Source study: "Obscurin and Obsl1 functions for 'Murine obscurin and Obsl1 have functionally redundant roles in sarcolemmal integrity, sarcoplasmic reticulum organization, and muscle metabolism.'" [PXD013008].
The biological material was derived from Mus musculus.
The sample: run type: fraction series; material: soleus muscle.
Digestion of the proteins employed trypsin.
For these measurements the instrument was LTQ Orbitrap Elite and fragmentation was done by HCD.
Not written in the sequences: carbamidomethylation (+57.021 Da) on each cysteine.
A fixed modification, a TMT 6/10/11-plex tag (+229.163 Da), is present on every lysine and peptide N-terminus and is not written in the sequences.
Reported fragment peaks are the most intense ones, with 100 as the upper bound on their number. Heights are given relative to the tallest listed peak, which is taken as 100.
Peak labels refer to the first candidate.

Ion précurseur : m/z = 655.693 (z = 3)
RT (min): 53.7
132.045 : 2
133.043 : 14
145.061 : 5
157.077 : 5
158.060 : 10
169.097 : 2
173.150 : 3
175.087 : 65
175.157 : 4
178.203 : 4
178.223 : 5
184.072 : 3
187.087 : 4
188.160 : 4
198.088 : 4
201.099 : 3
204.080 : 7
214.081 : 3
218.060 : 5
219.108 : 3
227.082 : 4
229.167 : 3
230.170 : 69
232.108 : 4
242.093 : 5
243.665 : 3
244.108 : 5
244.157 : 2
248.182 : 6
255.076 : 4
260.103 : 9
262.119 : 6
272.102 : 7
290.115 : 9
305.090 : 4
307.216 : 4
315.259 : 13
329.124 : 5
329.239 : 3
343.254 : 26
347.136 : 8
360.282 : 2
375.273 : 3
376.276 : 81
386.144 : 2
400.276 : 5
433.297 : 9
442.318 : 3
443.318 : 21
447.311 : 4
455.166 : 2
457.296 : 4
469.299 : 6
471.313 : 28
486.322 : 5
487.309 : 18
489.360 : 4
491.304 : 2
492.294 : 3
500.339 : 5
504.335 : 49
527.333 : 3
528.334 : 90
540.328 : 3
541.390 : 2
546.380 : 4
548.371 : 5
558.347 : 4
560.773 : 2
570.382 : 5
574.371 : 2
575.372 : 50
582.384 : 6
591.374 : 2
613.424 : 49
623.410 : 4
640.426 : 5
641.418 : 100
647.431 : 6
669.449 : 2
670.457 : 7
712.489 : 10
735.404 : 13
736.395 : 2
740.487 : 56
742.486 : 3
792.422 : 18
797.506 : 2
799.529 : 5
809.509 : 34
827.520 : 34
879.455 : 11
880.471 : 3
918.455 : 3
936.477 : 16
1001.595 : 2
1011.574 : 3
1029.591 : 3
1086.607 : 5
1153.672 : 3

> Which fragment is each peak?
  376.276 y1 +K
  504.335 y2 +Q
  575.372 y3 +A
  735.404 y4 +C
  792.422 y5 +G
  879.455 y6 +S
  936.477 y7 +G
  343.254 b1 +L
  471.313 b2 +Q
  528.334 b3 +G
  641.418 b4 +I
  740.487 b5 +V
  827.520 b6 +S
  1029.591 b7 +W(ox)
  1086.607 b8 +G
  486.322 y2-H2O
  487.309 y2-NH3
  244.157 y2-NH3^2+
  558.347 y3-NH3
  560.773 y8-H2O^2+
  623.410 b4-H2O
  809.509 b6-H2O
  1011.574 b7-H2O
  315.259 a1
  443.318 a2
  500.339 a3
  613.424 a4
  712.489 a5
  799.529 a6
  1001.595 a7
  145.061 int GS
  218.060 int GC
  232.108 int W(ox)G-CO
  260.103 int W(ox)G
  262.119 int SW(ox)-CO
  272.102 int SW(ox)-H2O
  290.115 int SW(ox)
  305.090 int SGC
  329.124 int SW(ox)G-H2O
  347.136 int SW(ox)G
  133.043 immonium C(cam)
  230.170 tag ion

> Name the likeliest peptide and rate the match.
LQGIVSW(ox)GSGCAQK (0.90)